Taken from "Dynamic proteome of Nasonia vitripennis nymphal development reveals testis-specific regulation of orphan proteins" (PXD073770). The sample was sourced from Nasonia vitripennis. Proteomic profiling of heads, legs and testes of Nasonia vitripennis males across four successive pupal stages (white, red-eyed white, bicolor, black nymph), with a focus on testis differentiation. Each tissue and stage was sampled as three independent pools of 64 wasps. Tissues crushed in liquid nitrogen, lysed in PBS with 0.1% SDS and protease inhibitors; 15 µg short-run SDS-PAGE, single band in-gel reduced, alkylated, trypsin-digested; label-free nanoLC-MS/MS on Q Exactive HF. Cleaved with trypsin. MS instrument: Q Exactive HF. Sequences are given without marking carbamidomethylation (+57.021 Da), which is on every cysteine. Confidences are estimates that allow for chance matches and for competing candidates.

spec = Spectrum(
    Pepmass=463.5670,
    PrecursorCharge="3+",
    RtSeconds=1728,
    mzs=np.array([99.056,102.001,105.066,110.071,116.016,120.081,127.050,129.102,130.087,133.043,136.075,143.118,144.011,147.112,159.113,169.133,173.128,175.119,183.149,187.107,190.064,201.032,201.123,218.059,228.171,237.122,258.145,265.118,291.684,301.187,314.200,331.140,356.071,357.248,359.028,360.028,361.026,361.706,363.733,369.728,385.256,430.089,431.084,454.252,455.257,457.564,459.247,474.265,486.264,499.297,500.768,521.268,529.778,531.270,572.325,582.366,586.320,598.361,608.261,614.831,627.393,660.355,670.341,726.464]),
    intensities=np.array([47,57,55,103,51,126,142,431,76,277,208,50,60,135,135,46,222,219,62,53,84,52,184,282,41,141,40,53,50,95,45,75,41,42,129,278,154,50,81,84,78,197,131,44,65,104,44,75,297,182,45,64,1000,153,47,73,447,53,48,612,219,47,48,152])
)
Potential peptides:
- CGLSGNIRPVCR 99%
Elemental formula: C55H97N21O17S2
Error: -1.5 ppm
From protein: Ubiquitin conjugation factor E4 B (100118546, A0A7M7H8F2)
Location: 410-421
Measured neutral mass: 1387.679 Da
Stretches of unproven order: G5-R8, P9-C11
Marked peaks:
| m/z | ion |
|---|---|
| 133.043 | a_1+ |
| 173.128 | int. LS-CO |
| 175.119 | y_1+ |
| 190.064 | a_2+ |
| 201.123 | int. LS |
| 218.059 | b_2+ |
| 258.145 | int. GLS |
| 331.140 | b_3+ |
| 457.564 | precursor-H2O+++ |
| 486.264 | y_8++ |
| 521.268 | y_9-NH3++ |
| 529.778 | y_9++ |
| 531.270 | y_4+ |
| 586.320 | y_10++ |
| 614.831 | y_11++ |
| 670.341 | y_5-NH3+ |